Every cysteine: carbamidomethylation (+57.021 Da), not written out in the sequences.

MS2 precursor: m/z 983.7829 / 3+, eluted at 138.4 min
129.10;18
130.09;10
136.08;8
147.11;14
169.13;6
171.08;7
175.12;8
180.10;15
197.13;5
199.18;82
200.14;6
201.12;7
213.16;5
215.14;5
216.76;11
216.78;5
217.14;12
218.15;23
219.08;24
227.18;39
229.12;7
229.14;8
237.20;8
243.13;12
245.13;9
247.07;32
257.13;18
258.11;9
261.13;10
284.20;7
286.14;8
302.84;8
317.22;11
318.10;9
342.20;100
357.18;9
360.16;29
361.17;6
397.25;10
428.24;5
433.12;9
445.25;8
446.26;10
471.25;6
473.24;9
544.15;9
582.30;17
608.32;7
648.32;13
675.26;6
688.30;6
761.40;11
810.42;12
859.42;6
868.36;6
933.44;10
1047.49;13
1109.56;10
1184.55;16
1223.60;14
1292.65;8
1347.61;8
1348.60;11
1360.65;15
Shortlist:
* LIDMLEDSDDVQEVYHNGDISDEVAK - near certain, 99%
Modified residues: none
Calculated mass: 2948.3233 Da
Precursor error: +1.2 ppm
Intensity explained: 67%
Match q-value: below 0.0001
Protein: Probable transcriptional regulatory protein PMI1113 (PMI1113, B4ETP5)
Neutral mass: 2948.327 Da
Order taken from the database: L5-V14, G18-D19, S21-D22
Ion assignments:
342.20 → b3
199.18 → a2
227.18 → b2
247.07 → int. DM
360.16 → int. IDM
219.08 → int. DM-CO
218.15 → y2
129.10 → y1-H2O
1184.55 → y11
147.11 → y1
1047.49 → y10
648.32 → y6
243.13 → int. LE
217.14 → int. ML-CO
761.40 → y7
317.22 → y3
446.26 → y4
130.09 → y1-NH3
933.44 → y9
433.12 → int. DSDD
258.11 → int. QE
318.10 → int. DSD
245.13 → int. ML
357.18 → int. VQE
473.24 → b4
1347.61 → y12
286.14 → int. GDI
445.25 → a4
136.08 → immonium Y
201.12 → y2-NH3
200.14 → y2-H2O
215.14 → int. LE-CO

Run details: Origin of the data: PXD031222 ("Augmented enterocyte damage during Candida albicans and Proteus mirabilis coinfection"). Organisms in this study: Candida albicans and Proteus mirabilis HI4320. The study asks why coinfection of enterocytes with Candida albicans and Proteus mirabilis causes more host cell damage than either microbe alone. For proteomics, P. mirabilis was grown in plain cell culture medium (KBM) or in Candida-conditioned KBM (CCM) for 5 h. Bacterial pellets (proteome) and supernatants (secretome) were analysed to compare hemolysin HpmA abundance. Conditions of this sample: strain: HI4320; medium: KBM cell culture medium; treatment: none (unconditioned medium); time: 5 h. The proteins underwent trypsin digestion. The instrument was Q Exactive HF.